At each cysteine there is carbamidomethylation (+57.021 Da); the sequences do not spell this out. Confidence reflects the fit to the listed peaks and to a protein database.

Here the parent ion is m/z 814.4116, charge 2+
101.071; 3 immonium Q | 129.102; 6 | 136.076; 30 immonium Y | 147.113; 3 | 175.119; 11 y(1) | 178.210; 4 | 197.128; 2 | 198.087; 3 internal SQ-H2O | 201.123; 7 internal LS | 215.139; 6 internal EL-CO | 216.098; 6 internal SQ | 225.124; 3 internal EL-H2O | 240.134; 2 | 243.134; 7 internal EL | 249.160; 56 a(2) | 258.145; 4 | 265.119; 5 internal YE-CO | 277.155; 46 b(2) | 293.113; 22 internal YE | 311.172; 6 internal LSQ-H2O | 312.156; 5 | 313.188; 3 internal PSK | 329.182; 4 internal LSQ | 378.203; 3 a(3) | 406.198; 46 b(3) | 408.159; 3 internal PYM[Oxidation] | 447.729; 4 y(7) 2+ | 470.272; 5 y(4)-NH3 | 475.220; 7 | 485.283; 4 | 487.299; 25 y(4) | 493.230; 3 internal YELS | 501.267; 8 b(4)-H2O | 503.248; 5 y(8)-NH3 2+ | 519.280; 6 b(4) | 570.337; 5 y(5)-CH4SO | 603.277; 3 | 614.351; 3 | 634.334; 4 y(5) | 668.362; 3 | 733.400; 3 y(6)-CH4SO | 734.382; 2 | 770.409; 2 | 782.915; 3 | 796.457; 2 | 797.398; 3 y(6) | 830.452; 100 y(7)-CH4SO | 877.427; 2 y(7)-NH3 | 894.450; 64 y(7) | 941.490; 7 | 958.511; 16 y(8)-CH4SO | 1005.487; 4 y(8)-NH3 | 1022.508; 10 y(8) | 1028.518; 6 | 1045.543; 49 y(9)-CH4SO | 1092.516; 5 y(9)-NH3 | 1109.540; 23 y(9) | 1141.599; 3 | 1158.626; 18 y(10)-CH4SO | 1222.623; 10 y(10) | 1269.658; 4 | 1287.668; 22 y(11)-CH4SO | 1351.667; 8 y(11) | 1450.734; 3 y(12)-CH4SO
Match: IYELSQPYM[Oxidation]PSKR
Reliability: 99%
Modifications: oxidation on M9; Theoretical neutral mass: 1626.8076 Da; Mass error: +0.7 ppm; Cleavages seen: 9 of 12; Neutral mass: 1626.809 Da

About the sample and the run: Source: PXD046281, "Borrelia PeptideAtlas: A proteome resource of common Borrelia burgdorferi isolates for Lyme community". The analysed material came from Borreliella burgdorferi. The sample: run type: fraction series; strain: B31-5A4; extract: total proteome, high pH reversed-phase fractionation; fraction: fraction 12.